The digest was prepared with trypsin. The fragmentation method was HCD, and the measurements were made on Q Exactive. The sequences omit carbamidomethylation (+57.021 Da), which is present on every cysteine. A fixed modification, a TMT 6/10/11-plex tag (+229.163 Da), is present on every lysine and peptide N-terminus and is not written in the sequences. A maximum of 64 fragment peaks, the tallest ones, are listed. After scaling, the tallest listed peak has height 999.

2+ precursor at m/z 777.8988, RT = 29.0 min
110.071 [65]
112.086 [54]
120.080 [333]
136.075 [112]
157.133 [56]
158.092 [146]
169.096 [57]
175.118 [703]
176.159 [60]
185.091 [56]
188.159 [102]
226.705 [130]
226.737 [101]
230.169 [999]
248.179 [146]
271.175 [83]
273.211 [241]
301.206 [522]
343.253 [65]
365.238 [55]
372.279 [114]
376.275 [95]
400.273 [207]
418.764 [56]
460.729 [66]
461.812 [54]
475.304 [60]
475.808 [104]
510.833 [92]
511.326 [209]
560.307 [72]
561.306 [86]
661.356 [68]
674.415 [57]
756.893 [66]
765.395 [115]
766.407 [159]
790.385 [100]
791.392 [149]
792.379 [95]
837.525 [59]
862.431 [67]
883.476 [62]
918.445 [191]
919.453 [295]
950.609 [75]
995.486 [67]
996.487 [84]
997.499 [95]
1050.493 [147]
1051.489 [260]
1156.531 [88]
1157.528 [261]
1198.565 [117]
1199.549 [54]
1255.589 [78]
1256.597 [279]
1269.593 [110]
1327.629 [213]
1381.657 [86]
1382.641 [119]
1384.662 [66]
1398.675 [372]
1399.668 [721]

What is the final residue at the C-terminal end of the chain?
That is arginine (R).

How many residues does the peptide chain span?
Number of residues: 12.

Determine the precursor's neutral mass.
It comes to 1553.783 Da, via (m/z − 1.00728) × 2.

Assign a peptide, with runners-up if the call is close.
AVCTEAGMFALR
Reliability: high

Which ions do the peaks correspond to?
  175.118 y1 +R
  765.395 y7
  995.486 y9 +TE
  301.206 b1 +A
  400.273 b2 +V
  560.307 b3 +C
  661.356 b4 +T
  790.385 b5 +E
  918.445 b7 +AG
  158.092 y1-NH3
  271.175 y2-NH3
  273.211 a1
  372.279 a2
  112.086 imm(R-NH3)
  120.080 imm(F)
  230.169 intact tag

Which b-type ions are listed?
b1, b2, b3, b4, b5 and b7.

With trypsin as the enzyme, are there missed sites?
The peptide contains none.

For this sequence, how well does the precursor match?
The m/z calculates to 777.9021, so the error is -4.3 ppm.